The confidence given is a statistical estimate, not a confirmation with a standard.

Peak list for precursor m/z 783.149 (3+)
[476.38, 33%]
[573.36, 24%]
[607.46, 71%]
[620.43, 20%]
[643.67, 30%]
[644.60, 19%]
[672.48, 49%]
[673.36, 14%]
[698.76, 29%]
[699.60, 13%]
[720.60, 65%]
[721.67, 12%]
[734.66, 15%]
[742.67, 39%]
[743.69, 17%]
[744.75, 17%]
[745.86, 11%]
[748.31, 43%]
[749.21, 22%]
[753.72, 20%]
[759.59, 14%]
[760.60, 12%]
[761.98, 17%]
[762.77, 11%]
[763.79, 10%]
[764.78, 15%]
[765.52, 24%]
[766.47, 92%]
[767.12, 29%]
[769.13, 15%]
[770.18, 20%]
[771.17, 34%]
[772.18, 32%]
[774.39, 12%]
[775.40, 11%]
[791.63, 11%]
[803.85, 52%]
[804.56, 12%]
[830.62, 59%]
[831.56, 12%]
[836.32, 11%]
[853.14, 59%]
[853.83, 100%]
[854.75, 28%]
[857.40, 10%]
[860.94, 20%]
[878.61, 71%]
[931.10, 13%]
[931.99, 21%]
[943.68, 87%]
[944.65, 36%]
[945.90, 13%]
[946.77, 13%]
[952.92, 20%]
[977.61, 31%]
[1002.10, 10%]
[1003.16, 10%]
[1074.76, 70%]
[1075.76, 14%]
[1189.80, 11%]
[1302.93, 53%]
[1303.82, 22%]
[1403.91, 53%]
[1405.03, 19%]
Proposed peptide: FILLGVVPAPLQFVAPNILLGR
Estimated confidence: tentative, 60%
Also possible: none
Precursor neutral mass: 2346.425 Da
Fragment ions:
y8: 853.83
y9 +V: 952.92
y15^2: 803.85
y16^2 +V: 853.14
y18^2 +GV: 931.10
b6: 643.67
b7 +V: 742.67
b13^2: 698.76
b14^2 +V: 748.31
b18^2: 945.90
b7 isotope: 743.69
y8 isotope: 854.75

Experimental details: Sample organism: Selaginella moellendorffii. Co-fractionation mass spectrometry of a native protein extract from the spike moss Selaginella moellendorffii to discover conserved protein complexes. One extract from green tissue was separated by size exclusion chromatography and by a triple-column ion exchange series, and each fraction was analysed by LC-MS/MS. Sample conditions: run type: fraction series; material: green tissue; extract: native protein extract, size exclusion chromatography; fraction: SEC fraction 23. Protein digestion was performed with trypsin. Source instrument: Orbitrap Fusion Lumos. Low-resolution MS/MS; allow 0.5 m/z on fragment masses.